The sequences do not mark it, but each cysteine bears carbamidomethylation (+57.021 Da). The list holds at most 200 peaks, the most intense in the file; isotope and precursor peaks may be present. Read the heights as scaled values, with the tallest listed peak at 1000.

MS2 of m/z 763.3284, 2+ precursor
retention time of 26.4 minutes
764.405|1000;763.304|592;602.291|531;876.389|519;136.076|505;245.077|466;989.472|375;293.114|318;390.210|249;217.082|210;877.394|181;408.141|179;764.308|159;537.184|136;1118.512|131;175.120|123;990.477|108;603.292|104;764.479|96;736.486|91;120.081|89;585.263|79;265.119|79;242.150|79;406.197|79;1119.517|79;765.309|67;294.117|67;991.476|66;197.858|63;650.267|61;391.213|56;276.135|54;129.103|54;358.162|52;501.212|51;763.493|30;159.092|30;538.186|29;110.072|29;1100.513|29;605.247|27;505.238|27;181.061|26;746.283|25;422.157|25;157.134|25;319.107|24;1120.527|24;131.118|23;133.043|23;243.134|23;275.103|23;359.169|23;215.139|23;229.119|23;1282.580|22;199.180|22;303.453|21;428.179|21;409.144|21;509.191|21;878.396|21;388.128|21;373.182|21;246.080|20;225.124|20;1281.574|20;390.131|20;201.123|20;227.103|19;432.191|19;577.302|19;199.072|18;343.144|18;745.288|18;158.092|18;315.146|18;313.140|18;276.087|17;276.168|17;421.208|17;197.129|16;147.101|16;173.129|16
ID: no confident match

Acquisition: Derived from Homo sapiens. Sample conditions: material: sputum. Digested with trypsin. The spectra were recorded on Q Exactive HF.